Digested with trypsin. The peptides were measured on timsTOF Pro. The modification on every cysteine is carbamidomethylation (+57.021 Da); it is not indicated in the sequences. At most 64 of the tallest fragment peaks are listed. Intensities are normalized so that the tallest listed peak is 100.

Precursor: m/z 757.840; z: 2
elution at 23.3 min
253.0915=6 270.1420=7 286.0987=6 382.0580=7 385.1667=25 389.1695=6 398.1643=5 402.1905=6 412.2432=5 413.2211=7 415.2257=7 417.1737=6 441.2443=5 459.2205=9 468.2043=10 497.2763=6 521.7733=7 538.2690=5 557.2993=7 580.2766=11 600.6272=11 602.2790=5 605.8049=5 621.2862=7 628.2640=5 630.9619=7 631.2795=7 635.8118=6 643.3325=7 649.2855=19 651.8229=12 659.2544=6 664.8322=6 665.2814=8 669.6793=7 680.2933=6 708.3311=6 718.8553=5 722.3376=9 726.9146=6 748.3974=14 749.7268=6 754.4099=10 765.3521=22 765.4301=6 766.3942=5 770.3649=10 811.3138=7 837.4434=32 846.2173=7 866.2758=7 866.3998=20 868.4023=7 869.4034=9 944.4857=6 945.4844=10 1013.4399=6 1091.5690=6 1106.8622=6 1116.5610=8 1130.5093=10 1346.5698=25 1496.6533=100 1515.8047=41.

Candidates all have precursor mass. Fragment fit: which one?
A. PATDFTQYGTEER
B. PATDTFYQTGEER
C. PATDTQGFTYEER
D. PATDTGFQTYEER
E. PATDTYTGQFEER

PATDTYTGQFEER, choice E. The counts of b and y ions that match are 4 for A, 4 for B, 4 for C, 4 for D and 9 for E.

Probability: 0.99
Marked peaks: 385.17 [b4], 1346.57 [y11], 765.35 [y6], 866.40 [y7], 649.29 [b6], 580.28 [y4], 468.20 [b5-H2O], 1130.51 [y9], 665.28 [y11-NH3^2], 631.28 [b6-H2O], 621.29 [a6], 270.14 [b3], 389.17 [int. ATDT], 708.33 [y5]